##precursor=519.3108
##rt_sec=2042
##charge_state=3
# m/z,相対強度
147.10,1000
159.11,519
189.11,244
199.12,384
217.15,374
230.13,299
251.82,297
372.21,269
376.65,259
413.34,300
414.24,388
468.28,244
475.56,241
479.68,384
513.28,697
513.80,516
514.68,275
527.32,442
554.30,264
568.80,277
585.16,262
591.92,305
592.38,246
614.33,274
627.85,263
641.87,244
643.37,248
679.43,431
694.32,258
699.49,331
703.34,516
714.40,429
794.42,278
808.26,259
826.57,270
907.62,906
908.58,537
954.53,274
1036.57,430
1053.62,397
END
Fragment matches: 147.10: y1; 159.11: b2; 413.34: y7^2; 479.68: b9^2; 513.28: prec-H2O^3; 527.32: y9^2; 585.16: b11^2 or b6-NH3; 699.49: y12^2; 954.53: y8; 1053.62: y9
Putative peptide: GTDTKVEARPLIKK - very high, 99%
Molecular formula: C68H122N20O21
Monoisotopic mass: 1554.9093 Da
Bonds covered: 6 of 13
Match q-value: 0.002
Order not fixed by the main ion series: G1-T2, D3-K5, A8-R9, P10-K13

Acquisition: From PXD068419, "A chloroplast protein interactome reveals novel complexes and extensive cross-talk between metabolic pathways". The origin of the sample is Chlamydomonas reinhardtii. The sample: material: cells; genotype: expressing Venus-3xFLAG-tagged chloroplast protein; treatment: anti-FLAG affinity purification; medium: TP medium, air bubbling, 150 umol photons m-2 s-1 light; extract: FLAG pull-down eluate, in-gel tryptic digest. Peptides were produced with trypsin as the protease. Instrument: Orbitrap Fusion Lumos. Fragments were measured at unit resolution, so match them within 0.5 m/z.